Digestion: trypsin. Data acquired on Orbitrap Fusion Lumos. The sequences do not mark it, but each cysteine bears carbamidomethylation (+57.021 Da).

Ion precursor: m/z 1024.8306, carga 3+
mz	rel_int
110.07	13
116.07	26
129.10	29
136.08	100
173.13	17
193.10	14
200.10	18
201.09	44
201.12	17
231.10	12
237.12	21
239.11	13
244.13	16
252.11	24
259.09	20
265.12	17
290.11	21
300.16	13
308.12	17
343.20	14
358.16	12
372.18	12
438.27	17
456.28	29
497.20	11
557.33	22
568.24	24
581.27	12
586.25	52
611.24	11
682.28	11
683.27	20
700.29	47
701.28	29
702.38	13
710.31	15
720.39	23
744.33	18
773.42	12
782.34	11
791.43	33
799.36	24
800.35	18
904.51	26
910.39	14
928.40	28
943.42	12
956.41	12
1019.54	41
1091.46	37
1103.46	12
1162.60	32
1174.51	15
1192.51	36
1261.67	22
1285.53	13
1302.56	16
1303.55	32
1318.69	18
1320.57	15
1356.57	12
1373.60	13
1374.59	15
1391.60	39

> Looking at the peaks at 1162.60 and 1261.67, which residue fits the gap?
The two peaks differ by 99.07; this matches valine (V), residue mass 99.07.

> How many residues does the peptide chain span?
The peptide has 27 residues.

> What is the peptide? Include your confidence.
1. VDKLTYALDE[Methyl]VGYSIAQTYEVNHTEEA (0.90)

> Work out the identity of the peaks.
{"136.08": "immonium Y", "586.25": "y5", "700.29": "y6", "201.09": "y2-18", "1019.54": "b9", "1391.60": "y12", "1091.46": "y9", "1192.51": "y10", "791.43": "b7", "1303.55": "y11-17", "1162.60": "b10", "456.28": "b4", "928.40": "y8", "904.51": "b8", "252.11": "NH internal", "799.36": "y7", "568.24": "y5-18", "720.39": "b6", "1261.67": "b11", "557.33": "b5", "237.12": "TY-28 internal", "290.11": "GYS-18 internal", "259.09": "DE[Methyl] internal", "683.27": "y6-17", "1318.69": "b12", "200.10": "AQ internal", "744.33": "y13-17^2", "265.12": "TY internal", "308.12": "GYS internal", "438.27": "b4-18", "201.12": "SI internal", "173.13": "SI-28 internal", "244.13": "DK internal", "1302.56": "y11-18", "1374.59": "y12-17", "1320.57": "y11", "1174.51": "y10-18", "343.20": "b3", "910.39": "y8-18", "1373.60": "y12-18", "239.11": "HT internal", "110.07": "immonium H", "702.38": "b6-18", "300.16": "ALD internal", "231.10": "TE internal", "358.16": "DE[Methyl]V internal", "773.42": "b7-18", "372.18": "LDE[Methyl] internal", "682.28": "y6-18", "782.34": "y7-17", "497.20": "HTEE internal"}

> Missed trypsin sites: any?
Cleavage was missed after K3, for a total of 1.

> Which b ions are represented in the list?
b3, b4, b5, b6, b7, b8, b9, b10, b11 and b12.

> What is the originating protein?
MotA/TolQ/ExbB proton channel family protein (CLI71_07610, A0A0H5B5E1), residues 253 to 279 (not unique: other genes encoding it, 1).

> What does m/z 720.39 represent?
The m/z 720.39 peak is b6, meaning the first 6 residues (VDKLTY), charge 1+.